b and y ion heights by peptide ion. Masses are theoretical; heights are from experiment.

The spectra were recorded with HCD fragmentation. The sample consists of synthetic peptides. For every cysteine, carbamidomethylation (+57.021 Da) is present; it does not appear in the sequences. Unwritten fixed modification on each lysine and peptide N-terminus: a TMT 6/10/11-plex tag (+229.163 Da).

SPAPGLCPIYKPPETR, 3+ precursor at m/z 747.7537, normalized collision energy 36
175.119 [0.79] (y1)
276.167 [0.84] (y2)
300.161 [0.02] (y5²⁺)
317.202 [0.85] (b1)
414.255 [0.03] (b2)
478.790 [0.07] (y6²⁺)
485.292 [0.79] (b3)
502.262 [0.04] (y4)
560.322 [0.19] (y7²⁺)
599.315 [1.00] (y5)
639.366 [0.71] (b5)
665.390 [0.49] (y9²⁺)
752.450 [0.62] (b6)
801.947 [0.06] (y11²⁺)
821.973 [0.56] (b11²⁺)
830.458 [0.06] (y12²⁺)
870.500 [0.04] (b12²⁺)
878.984 [0.62] (y13²⁺)
912.481 [0.43] (b7)
914.503 [0.13] (y14²⁺)
956.573 [0.26] (y6)
963.029 [0.21] (y15²⁺)
983.547 [0.17] (b14²⁺)
1034.071 [0.15] (b15²⁺)
1119.636 [0.43] (y7)
1122.618 [0.11] (b9)
1232.720 [0.11] (y8)
1285.681 [0.07] (b10)
1329.773 [0.76] (y9)
1489.803 [0.16] (y10)

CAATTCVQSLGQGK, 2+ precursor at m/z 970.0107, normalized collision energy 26
376.276 [0.87] (y1)
390.201 [0.54] (b1)
433.297 [0.47] (y2)
461.238 [0.34] (b2)
532.275 [0.66] (b3)
561.356 [0.23] (y3)
618.377 [1.00] (y4)
633.323 [0.44] (b4)
731.461 [0.25] (y5)
734.370 [0.34] (b5)
818.493 [0.52] (y6)
894.401 [0.24] (b6)
946.552 [0.63] (y7)
993.469 [0.47] (b7)
1045.620 [0.22] (y8)
1121.528 [0.48] (b8)
1205.651 [0.31] (y9)
1208.560 [0.28] (b9)
1306.699 [0.37] (y10)
1321.644 [0.38] (b10)
1407.746 [0.50] (y11)
1478.783 [0.41] (y12)
1506.724 [0.32] (b12)
1549.821 [0.39] (y13)

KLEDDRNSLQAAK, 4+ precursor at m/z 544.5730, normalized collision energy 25
472.794 [1.00] (b4²⁺)
518.350 [0.25] (y3)
530.308 [0.75] (b5²⁺)
553.314 [0.50] (b10³⁺)
558.838 [0.25] (y8²⁺)
576.993 [0.25] (b11³⁺)
616.351 [1.00] (y9²⁺)